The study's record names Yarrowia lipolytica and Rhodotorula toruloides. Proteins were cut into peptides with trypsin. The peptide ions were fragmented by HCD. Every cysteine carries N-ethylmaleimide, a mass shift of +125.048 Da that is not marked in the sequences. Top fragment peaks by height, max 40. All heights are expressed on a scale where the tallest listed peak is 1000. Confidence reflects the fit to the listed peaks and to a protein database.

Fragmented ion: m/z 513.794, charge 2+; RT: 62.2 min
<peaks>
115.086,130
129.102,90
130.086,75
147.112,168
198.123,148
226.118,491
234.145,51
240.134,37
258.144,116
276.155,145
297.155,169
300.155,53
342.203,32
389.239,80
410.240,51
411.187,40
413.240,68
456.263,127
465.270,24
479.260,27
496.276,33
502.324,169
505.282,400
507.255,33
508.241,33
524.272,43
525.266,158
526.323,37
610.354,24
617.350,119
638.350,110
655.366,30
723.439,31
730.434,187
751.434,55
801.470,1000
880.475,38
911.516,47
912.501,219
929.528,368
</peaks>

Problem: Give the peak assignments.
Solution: 147.112 -> y1 +K, 276.155 -> y2 +E, 389.239 -> y3 +L, 502.324 -> y4 +L, 617.350 -> y5 +D, 730.434 -> y6 +L, 801.470 -> y7 +A, 929.528 -> y8 +Q, 465.270 -> y8++, 226.118 -> b2 +PQ, 297.155 -> b3 +A, 410.240 -> b4 +L, 525.266 -> b5 +D, 638.350 -> b6 +L, 751.434 -> b7 +L, 880.475 -> b8 +E, 129.102 -> y1-H2O, 130.086 -> y1-NH3, 258.144 -> y2-H2O, 911.516 -> y8-H2O, 912.501 -> y8-NH3, 456.263 -> y8-H2O++, 507.255 -> b5-H2O, 508.241 -> b5-NH3, 198.123 -> a2, 610.354 -> a6, 723.439 -> a7, 505.282 -> parent-NH3++, 300.155 -> internal ALD, 342.203 -> internal LDL, 413.240 -> internal ALDL

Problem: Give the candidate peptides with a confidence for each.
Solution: {"PQALDLLEK": "99%"}

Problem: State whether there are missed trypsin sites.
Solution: No.

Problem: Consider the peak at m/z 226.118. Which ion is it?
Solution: Ion: b2. m/z: 226.118. Corresponds to the first 2 residues (PQ), charge 1+.

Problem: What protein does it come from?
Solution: BY PROTMAP: gi|563287610|gb|EGU11446.2| Mitogen-activated protein kinase HOG1 [Rhodotorula glutinis ATCC 204091] (FGENESH: predicted gene_13.145, A0A0K3CLC8, Rhodotorula toruloides), residues 704 to 712; number of other genes with the same peptide: 4.